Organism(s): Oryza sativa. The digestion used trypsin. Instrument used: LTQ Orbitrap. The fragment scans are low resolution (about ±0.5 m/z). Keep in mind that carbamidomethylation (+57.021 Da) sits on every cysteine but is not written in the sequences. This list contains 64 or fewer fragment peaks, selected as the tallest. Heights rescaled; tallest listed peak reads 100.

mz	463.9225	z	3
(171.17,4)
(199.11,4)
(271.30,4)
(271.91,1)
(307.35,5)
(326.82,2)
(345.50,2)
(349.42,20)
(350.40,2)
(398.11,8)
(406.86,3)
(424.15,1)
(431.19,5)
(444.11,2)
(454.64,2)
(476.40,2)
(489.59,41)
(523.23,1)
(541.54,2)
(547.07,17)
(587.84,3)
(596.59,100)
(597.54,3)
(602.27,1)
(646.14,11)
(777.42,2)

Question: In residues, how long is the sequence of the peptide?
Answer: The peptide is 12 residues long.

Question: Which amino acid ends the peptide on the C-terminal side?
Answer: Arginine, R.

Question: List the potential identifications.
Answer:
1. VVVDARHHMLGR (confidence 99%)

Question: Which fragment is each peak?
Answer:
- y_3, 345.50
- y_5(2+), 307.35
- y_8(2+), 489.59
- y_8(3+), 326.82
- y_9(2+), 547.07
- y_10(2+), 596.59
- y_10(3+), 398.11
- y_11(2+), 646.14
- y_11(3+), 431.19
- b_2, 199.11
- b_7, 777.42
- b_9(3+), 349.42
- a_2, 171.17

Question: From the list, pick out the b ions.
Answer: b2, b7 and b9.

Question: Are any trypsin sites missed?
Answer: Yes, 1: after R6.

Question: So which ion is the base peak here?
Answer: For m/z 596.59, the assignment is y_10(2+): the last 10 residues (VDARHHMLGR), charge 2+.